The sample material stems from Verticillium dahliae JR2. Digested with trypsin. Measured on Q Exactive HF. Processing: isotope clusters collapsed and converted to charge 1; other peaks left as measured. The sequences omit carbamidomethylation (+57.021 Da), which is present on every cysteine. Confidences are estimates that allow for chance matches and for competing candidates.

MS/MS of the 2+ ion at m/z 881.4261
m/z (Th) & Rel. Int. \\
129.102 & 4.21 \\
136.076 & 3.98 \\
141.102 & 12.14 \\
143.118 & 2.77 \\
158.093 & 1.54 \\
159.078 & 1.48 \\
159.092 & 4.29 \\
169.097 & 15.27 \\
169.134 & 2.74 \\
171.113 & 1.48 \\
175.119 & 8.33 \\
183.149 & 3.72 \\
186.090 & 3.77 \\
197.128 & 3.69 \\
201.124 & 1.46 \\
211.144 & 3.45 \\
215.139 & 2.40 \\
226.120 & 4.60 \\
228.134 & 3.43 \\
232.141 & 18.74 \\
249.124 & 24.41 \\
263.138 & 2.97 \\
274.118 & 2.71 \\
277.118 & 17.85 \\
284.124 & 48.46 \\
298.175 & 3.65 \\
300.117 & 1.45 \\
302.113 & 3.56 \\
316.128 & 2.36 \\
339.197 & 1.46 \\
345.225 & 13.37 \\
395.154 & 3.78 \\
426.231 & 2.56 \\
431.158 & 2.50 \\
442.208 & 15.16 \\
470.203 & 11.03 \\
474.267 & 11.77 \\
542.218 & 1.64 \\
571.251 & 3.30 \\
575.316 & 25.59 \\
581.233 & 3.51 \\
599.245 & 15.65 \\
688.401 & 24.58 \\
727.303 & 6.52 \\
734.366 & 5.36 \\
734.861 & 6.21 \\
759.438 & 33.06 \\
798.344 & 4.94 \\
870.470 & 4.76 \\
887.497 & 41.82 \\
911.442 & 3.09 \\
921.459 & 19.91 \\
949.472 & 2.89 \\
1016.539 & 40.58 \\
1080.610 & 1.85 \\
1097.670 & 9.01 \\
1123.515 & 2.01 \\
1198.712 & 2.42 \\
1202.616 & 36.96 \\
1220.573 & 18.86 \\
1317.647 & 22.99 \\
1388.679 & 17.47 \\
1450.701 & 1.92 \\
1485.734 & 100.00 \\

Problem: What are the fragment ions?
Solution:
175.12	y(1)+ +R
232.14	y(2)+ +G
345.23	y(3)+ +I
474.27	y(4)+ +E
575.32	y(5)+ +T
688.40	y(6)+ +L
759.44	y(7)+ +A
887.50	y(8)+ +Q
1016.54	y(9)+ +E
1202.62	y(10)+ +W
1317.65	y(11)+ +D
1388.68	y(12)+ +A
1485.73	y(13)+ +P
277.12	b(2)+ +FE
158.09	y(1)-NH3+
870.47	y(8)-NH3+
734.37	y(13)-H2O++
734.86	y(13)-NH3++
249.12	a(2)+
141.10	PA-CO internal
143.12	IG-CO internal
169.10	PA internal
171.11	IG internal
197.13	LT-H2O internal
215.14	LT internal
274.12	DW-CO internal
284.12	PAD internal
302.11	DW internal
316.13	WE internal
431.16	DWE internal
470.20	PADW internal
599.25	PADWE internal
727.30	PADWEQ internal
159.09	imm W

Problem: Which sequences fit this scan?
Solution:
- FEPADWEQALTEIGR, 99%

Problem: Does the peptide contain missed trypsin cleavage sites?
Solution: None were missed.

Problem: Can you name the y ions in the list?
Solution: y1, y2, y3, y4, y5, y6, y7, y8, y9, y10, y11, y12 and y13.

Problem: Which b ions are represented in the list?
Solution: b2.

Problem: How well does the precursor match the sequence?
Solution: From the calculated m/z, 881.4258, an error of +0.4 ppm follows.